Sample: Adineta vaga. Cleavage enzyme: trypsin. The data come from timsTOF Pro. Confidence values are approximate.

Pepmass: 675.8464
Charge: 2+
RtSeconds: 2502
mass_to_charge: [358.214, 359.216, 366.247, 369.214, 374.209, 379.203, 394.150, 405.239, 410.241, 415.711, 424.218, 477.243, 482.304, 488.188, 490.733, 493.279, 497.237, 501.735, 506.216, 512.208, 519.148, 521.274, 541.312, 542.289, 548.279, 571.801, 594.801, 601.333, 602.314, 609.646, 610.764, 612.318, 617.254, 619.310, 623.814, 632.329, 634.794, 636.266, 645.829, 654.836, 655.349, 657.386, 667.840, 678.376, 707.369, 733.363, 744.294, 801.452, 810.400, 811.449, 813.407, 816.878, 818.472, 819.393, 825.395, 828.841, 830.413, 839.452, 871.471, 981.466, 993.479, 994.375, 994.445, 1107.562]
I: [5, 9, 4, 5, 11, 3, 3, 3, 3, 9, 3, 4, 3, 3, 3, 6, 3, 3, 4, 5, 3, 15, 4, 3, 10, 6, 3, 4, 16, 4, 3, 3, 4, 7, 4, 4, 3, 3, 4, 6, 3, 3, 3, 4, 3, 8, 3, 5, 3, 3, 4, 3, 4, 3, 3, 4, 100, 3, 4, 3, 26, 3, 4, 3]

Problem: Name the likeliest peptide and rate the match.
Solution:
1. FPLYPNAASNTR, probability 99%

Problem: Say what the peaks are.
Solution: 477.243 is y4 | 548.279 is y5 | 619.310 is y6 | 733.363 is y7 | 830.413 is y8 | 415.711 is y8^2+ | 993.479 is y9 | 497.237 is y9^2+ | 602.314 is y11^2+ | 358.214 is b3 | 521.274 is b4 | 493.279 is a4 | 374.209 is int(PLY)

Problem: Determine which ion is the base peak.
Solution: Assignment for m/z 830.413: y8, i.e. the last 8 residues (PNAASNTR), charge 1+.

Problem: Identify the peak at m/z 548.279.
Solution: m/z 548.279, ion y5, the last 5 residues (ASNTR), charge 1+.

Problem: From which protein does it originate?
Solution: Lipase domain-containing protein (XAT740_LOCUS4758, A0A813V3V2, Adineta ricciae), residues 175 to 186.

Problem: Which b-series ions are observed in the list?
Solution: b3 and b4.